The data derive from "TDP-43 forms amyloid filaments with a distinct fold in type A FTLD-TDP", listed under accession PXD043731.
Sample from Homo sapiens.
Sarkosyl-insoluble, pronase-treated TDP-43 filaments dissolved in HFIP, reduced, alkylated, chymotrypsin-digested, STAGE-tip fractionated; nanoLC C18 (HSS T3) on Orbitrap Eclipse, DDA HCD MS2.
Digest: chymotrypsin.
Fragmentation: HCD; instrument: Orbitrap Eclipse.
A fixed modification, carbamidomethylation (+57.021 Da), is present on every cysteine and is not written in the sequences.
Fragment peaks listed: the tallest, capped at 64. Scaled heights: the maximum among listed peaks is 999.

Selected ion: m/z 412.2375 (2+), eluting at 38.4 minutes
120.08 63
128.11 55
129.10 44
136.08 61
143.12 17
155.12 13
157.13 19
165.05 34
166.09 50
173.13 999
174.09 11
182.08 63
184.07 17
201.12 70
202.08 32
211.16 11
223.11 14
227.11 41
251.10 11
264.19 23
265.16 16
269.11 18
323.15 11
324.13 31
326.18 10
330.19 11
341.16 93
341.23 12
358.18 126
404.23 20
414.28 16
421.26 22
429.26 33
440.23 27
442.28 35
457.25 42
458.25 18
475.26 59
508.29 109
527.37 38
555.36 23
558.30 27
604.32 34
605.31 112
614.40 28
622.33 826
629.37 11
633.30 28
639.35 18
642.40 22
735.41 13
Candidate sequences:
  ALRTISY	30%
  ARLTLSY	30%
  AIRITSY	25%
The fragments do not clearly separate these candidates.
Measured neutral mass: 822.460 Da
Annotated peaks, taking the likeliest candidate:
120.08 63 "?"
128.11 55 "?"
129.10 44 "?"
136.08 61 "Imm-Y"
143.12 17 "?"
155.12 13 "?"
157.13 19 "a2"
165.05 34 "?"
166.09 50 "?"
173.13 999 "?"
174.09 11 "?"
182.08 63 "y1"
184.07 17 "?"
201.12 70 "?"
202.08 32 "?"
211.16 11 "?"
223.11 14 "?"
227.11 41 "?"
251.10 11 "y2-H2O"
264.19 23 "?"
265.16 16 "?"
269.11 18 "y2"
323.15 11 "?"
324.13 31 "?"
326.18 10 "?"
330.19 11 "?"
341.16 93 "?"
341.23 12 "b3"
358.18 126 "?"
404.23 20 "?"
414.28 16 "a4"
421.26 22 "?"
429.26 33 "?"
440.23 27 "?"
442.28 35 "b4"
457.25 42 "?"
458.25 18 "?"
475.26 59 "?"
508.29 109 "?"
527.37 38 "a5"
555.36 23 "b5"
558.30 27 "?"
604.32 34 "?"
605.31 112 "?"
614.40 28 "a6"
622.33 826 "?"
629.37 11 "?"
633.30 28 "?"
639.35 18 "y5"
642.40 22 "b6"
735.41 13 "?"